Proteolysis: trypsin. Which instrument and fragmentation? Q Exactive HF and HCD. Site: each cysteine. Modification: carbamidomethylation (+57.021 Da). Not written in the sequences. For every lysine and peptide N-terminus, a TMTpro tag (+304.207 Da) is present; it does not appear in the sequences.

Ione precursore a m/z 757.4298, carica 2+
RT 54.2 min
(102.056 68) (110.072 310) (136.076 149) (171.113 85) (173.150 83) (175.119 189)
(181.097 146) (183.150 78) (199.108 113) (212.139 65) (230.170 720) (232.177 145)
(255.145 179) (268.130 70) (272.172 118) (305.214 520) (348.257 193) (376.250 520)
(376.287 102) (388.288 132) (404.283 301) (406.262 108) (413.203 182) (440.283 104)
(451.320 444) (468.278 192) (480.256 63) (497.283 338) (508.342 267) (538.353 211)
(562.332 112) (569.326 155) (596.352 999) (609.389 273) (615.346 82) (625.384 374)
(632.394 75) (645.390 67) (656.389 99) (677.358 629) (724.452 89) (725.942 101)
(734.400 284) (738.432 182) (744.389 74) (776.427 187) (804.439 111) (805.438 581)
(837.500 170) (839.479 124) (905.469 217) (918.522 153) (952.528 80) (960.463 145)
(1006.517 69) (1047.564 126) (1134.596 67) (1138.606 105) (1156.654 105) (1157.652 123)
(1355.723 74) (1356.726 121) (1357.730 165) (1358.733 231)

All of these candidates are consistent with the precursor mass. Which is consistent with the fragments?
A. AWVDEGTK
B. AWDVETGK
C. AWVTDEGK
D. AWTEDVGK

AWDVETGK, candidate B. The matched b and y ions number 9 for A, 13 for B, 7 for C and 7 for D.

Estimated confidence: almost certain, 99%
What each peak is: 102.056 (imm(E)), 305.214 (tag ion), 348.257 (a(1)), 376.250 (b(1)), 451.320 (y(1)), 508.342 (y(2)), 562.332 (b(2)), 609.389 (y(3)), 677.358 (b(3)), 738.432 (y(4)), 776.427 (b(4)), 837.500 (y(5)), 905.469 (b(5)), 952.528 (y(6)), 1006.517 (b(6)), 1138.606 (y(7))
Looks chimeric with: YFETDAPKDVPGAPR, 3+, precursor 757.75. Ions: 175.119 (y(1)), 272.172 (y(2)), 497.283 (y(5)), 596.352 (y(6)), 615.346 (b(2)), 744.389 (b(3)), 960.463 (b(5))